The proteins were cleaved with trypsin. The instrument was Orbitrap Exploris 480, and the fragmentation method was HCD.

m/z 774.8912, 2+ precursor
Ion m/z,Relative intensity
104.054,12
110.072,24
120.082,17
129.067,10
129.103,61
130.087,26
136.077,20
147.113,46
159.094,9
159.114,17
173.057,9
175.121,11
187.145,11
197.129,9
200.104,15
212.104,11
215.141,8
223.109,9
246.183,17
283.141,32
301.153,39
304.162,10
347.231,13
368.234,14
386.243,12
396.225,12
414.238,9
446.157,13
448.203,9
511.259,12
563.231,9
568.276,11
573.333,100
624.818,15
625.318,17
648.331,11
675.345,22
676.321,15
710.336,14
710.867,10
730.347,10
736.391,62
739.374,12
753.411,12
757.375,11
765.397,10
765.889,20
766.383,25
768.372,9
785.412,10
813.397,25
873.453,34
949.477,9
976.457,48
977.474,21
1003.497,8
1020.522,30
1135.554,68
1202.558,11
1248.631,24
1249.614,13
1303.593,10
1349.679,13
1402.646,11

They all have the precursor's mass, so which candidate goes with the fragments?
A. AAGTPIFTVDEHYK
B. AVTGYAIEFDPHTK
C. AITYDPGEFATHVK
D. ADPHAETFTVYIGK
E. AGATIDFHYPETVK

E (AGATIDFHYPETVK). Matched b and y ions stand at 9 for A, 3 for B, 5 for C, 4 for D and 23 for E.

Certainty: 99%
Annotation: imm H (110.07); imm F (120.08); b2 (129.07); y1-H2O (129.10); y1-NH3 (130.09); imm Y (136.08); y1 (147.11); TI-CO internal (187.15); TI-H2O internal (197.13); b3 (200.10); TI internal (215.14); y2 (246.18); b4-H2O (283.14); b4 (301.15); y3 (347.23); a5 (386.24); b5-H2O (396.23); b5 (414.24); FHY internal (448.20); b6-H2O (511.26); DFHY internal (563.23); y9^2+ (568.28); y5 (573.33); y10^2+ (624.82); y10^2+ isotope (625.32); y11^2+ (675.35); y12^2+ (710.87); y6 (736.39); y13^2+ (739.37); prec-H2O^2+ (765.89); prec-NH3^2+ (766.38); b8 (813.40); y7 (873.45); b9 (976.46); y8-NH3 (1003.50); y8 (1020.52); y9 (1135.55); b11 (1202.56); y10 (1248.63); b12 (1303.59); y11 (1349.68)